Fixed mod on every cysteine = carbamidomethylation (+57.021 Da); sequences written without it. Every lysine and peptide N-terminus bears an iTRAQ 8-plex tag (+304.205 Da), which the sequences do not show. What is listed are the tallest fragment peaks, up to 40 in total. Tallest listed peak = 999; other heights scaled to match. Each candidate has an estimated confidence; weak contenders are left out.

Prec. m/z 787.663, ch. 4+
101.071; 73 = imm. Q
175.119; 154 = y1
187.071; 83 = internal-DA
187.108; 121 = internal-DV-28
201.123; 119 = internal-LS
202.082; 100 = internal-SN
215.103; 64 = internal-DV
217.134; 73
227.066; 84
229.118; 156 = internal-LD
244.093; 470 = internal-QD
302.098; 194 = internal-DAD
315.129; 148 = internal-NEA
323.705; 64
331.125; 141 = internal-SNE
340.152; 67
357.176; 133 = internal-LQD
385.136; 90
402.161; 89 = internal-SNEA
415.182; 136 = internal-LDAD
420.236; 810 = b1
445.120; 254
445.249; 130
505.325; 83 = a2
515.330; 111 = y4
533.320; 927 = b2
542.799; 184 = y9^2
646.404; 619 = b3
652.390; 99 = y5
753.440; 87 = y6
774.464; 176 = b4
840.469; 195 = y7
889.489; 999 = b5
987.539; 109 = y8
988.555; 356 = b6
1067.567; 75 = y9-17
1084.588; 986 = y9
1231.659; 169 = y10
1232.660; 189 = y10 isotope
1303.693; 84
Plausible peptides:
* DILQDVLDADLSNEAFPFSTHQLVR	0.99
Monoisotopic mass: 3146.6191 Da
Protein match: Sarcosine dehydrogenase, mitochondrial (Sardh, Q64380)
Location: 693-717
Order not shown by the fragments: L7-A15, Q22-V24

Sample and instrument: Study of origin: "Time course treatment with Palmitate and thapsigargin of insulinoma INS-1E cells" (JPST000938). Sample origin: Rattus rattus. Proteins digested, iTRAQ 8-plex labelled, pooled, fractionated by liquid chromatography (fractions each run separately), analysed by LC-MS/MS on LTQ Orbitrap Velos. Experimental condition: material: INS-1E insulinoma cells; strain: INS-1E. The digesting enzyme was trypsin. Recorded with HCD fragmentation (instrument: LTQ Orbitrap Velos).